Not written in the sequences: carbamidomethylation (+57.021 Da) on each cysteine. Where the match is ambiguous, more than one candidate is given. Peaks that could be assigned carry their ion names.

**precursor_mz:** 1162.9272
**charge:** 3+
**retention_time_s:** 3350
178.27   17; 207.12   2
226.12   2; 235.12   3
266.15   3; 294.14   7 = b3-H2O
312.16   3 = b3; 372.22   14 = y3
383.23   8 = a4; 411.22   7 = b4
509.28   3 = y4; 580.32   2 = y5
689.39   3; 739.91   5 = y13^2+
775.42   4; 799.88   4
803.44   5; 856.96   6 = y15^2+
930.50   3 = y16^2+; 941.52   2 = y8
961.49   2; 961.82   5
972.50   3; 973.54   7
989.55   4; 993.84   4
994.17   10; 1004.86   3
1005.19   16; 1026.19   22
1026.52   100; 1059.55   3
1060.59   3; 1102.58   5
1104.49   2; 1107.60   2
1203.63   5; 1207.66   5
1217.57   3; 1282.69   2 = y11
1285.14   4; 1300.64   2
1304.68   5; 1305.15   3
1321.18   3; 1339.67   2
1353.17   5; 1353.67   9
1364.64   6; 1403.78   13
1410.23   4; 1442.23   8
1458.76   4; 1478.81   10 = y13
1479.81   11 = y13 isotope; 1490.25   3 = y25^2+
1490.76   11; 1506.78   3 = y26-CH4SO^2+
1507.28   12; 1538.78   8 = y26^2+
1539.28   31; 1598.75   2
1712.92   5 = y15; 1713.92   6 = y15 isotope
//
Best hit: [Gln->pyro-Glu]-QTVVPPPM[Oxidation]CTYQLLFPHPVNQVTFLAHPQK (very likely, 90%)
Mods: cyclisation to pyroglutamate on the N-terminus and oxidation on M8
Chemical formula: C162H244N40O42S2
Calculated monoisotopic mass: 3485.7628 Da
Precursor error: -0.9 ppm
Bond coverage: 11 of 29
Neutral mass: 3485.760 Da
Order not fixed by the main ion series: Q1-V3, P6-L14, P16-H17, P18-V19, N20-V22, T23-L25, P28-K30

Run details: Digestion: trypsin. Acquired on Orbitrap Fusion Lumos.